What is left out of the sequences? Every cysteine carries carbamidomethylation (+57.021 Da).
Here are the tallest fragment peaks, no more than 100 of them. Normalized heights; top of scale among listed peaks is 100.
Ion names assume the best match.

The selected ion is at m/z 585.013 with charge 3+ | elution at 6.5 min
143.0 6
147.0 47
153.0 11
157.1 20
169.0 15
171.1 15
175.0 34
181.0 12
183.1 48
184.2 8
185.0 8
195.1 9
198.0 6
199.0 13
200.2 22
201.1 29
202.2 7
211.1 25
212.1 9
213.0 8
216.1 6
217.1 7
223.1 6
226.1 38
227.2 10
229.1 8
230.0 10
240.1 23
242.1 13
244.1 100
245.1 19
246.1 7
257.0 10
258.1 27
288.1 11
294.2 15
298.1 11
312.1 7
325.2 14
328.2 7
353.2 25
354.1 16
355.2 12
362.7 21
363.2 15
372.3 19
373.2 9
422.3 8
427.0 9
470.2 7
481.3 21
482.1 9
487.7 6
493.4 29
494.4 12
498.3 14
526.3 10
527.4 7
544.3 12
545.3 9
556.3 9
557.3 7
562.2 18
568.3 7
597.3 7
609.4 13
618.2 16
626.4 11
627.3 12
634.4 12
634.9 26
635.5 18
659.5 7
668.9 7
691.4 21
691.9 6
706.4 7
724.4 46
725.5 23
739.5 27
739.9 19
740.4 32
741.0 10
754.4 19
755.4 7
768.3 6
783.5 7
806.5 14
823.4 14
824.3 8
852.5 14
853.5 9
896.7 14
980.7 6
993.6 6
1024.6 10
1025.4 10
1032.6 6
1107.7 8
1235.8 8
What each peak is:
244.1 y2
147.0 y1
724.4 y7
226.1 y2-H2O
175.0 b2
258.1 b3-H2O
739.5 y14^2
725.5 y7+i
362.7 y7^2
691.4 b14^2 or y13^2
372.3 y3
852.5 y8
609.4 y6-H2O
634.4 y12^2
627.3 y6
526.3 y10^2
556.3 y5
427.0 y8^2
853.5 y8+i
706.4 y7-H2O
980.7 y9
Best hit: SSTPLSEAKKPAALKPK
Confidence: secure, 99%
Intensity explained: 34% | Bonds covered: 12 of 16 | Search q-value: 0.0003 | Protein's organism: Homo sapiens | Observed mass: 1752.017 Da

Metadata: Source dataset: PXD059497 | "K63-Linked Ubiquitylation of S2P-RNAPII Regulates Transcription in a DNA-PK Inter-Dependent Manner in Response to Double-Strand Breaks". Sample: Homo sapiens. Recorded for this sample: strain: U2OS; material: cell lysate immunoprecipitate; treatment: neocarzinostatin; time: 2 h; antibody: control IgG; extract: immunoprecipitation, on-bead digestion. Proteolytic enzyme: trypsin. The instrument in this experiment was Orbitrap Fusion Lumos; ions were fragmented by HCD. MS2 resolution: low (0.5 m/z tolerance).